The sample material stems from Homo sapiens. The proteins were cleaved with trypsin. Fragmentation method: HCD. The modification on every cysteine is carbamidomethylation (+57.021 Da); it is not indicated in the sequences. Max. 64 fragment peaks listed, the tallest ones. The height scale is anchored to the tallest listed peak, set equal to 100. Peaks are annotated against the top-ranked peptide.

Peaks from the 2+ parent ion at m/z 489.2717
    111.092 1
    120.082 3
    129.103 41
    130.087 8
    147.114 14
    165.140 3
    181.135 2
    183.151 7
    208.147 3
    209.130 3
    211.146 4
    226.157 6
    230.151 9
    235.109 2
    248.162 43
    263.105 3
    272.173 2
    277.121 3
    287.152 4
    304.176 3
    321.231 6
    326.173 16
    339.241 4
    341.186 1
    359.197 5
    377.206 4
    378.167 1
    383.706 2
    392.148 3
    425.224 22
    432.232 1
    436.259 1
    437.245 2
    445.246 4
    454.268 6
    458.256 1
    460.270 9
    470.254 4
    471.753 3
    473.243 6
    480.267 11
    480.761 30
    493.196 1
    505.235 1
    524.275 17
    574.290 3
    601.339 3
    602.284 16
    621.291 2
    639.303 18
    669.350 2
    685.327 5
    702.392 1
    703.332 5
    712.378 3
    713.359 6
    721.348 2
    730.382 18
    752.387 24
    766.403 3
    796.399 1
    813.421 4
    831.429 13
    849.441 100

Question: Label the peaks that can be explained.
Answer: 147.114 -> y1, 248.162 -> y2, 377.206 -> y3, 524.275 -> y4, 639.303 -> y5, 752.387 -> y6, 849.441 -> y7, 425.224 -> y7^2+, 226.157 -> b2, 339.241 -> b3, 454.268 -> b4, 601.339 -> b5, 730.382 -> b6, 831.429 -> b7, 129.103 -> y1-H2O, 130.087 -> y1-NH3, 230.151 -> y2-H2O, 359.197 -> y3-H2O, 621.291 -> y5-H2O, 208.147 -> b2-H2O, 209.130 -> b2-NH3, 321.231 -> b3-H2O, 436.259 -> b4-H2O, 437.245 -> b4-NH3, 712.378 -> b6-H2O, 713.359 -> b6-NH3, 813.421 -> b7-H2O, 480.267 -> precursor-H2O^2+, 480.761 -> precursor-NH3^2+, 183.151 -> PL-CO internal, 211.146 -> PL internal, 235.109 -> DF-CO internal, 263.105 -> DF internal, 277.121 -> FE internal, 326.173 -> PLD internal, 378.167 -> FET internal, 392.148 -> DFE internal, 473.243 -> PLDF internal, 493.196 -> DFET internal, 505.235 -> LDFE internal, 602.284 -> PLDFE internal, 703.332 -> PLDFET internal, 120.082 -> Imm-F

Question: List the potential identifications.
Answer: KPLDFETK [secure]

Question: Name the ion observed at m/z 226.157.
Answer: The signal at m/z 226.157 is annotated b2: the first 2 residues (KP), charge 1+.

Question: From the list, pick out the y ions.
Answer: y1, y2, y3, y4, y5, y6 and y7.

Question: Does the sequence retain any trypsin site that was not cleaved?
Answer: No missed cleavages.